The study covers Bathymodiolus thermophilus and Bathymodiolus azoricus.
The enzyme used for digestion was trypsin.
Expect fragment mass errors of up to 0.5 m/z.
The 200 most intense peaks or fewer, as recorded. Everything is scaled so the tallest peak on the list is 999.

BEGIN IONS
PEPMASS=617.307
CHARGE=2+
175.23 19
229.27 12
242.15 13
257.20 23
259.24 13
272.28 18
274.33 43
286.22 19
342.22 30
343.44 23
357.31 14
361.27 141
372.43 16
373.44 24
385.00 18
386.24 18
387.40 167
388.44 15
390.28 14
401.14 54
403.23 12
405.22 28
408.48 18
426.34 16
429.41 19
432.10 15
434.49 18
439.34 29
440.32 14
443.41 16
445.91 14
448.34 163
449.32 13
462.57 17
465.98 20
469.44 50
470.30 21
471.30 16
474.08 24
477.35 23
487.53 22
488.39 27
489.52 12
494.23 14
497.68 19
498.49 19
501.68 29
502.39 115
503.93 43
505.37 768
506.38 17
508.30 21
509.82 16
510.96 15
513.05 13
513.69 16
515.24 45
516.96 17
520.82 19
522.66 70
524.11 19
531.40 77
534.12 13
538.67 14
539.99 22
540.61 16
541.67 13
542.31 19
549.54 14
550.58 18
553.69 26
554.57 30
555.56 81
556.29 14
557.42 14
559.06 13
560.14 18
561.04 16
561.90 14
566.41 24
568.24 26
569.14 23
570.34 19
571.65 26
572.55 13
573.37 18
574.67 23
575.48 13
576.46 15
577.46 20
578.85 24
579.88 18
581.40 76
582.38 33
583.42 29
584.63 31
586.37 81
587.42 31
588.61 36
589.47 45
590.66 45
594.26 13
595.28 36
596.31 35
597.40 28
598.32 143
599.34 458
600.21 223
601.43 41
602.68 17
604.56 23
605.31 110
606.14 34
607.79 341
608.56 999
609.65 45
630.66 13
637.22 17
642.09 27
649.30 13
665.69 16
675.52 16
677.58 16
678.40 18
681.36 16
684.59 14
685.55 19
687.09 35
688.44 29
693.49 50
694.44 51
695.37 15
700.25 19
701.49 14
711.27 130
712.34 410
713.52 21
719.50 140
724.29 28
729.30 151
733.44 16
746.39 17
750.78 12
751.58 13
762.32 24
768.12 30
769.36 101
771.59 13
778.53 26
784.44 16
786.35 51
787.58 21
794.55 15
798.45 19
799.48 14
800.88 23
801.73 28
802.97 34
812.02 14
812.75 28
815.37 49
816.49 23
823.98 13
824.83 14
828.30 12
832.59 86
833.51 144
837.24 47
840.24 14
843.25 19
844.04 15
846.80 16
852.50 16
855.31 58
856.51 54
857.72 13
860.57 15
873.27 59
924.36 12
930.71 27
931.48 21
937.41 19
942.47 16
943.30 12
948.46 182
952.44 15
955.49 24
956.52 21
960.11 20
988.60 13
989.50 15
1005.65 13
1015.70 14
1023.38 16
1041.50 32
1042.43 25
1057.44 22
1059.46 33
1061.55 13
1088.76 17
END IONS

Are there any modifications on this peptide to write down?
The answer is no.

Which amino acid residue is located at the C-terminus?
Arginine, i.e. R.

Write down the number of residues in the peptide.
The peptide is 12 residues long.

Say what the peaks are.
257.20: y2-NH3
274.33: y2
361.27: y3
401.14: b4
448.34: y4
449.32: y4 isotope
505.37: y5
506.38: y5 isotope
515.24: b5
598.32: b6-H2O
599.34: b6-NH3
600.21: b6-NH3 isotope
608.56: parent-H2O^2+
711.27: b7-H2O
712.34: b7-NH3
713.52: b7-NH3 isotope
719.50: y7
729.30: b7
769.36: b8-NH3
786.35: b8
833.51: y8
948.46: y9
1041.50: b11-H2O
1059.46: b11

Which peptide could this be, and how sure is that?
1. GDIDNTIGSSVR [confident]

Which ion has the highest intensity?
The signal at m/z 608.56 is annotated parent-H2O^2+: the whole peptide after loss of water.